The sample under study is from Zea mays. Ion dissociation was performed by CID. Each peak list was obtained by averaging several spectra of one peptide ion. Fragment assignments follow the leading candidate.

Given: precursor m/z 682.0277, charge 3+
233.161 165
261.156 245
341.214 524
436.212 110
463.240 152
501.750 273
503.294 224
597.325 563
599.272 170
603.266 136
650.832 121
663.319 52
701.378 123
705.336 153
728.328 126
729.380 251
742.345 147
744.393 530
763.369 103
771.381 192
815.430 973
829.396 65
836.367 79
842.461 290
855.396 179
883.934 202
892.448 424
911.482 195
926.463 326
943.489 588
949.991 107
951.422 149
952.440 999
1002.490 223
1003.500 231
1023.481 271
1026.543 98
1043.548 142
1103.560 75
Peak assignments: 341.21 is y3, 597.33 is y5, 744.39 is y6, 815.43 is y7, 943.49 is y8, 771.38 is y13(2+), 892.45 is y15(2+), 261.16 is b2, 503.29 is b4, 729.38 is b6, 842.46 is b7, 1002.49 is b8, 501.75 is b8(2+), 650.83 is b11(2+), 926.46 is y8-NH3, 883.93 is y15-NH3(2+), 233.16 is a2, 701.38 is a6, 599.27 is internal PELC[+57.0215]V, 1003.50 is b8 isotope
First choice: FINKPELC[+57.0215]VQAFQQPPK, probability 0.99
Mods: carbamidomethylation on C8
Elemental formula: C94H146N24O25S
Theoretical neutral mass: 2043.0612 Da
Matched intensity: 67%
Residues the ladder does not order: F1-I2, N3-K4, P5-E6, P15-K17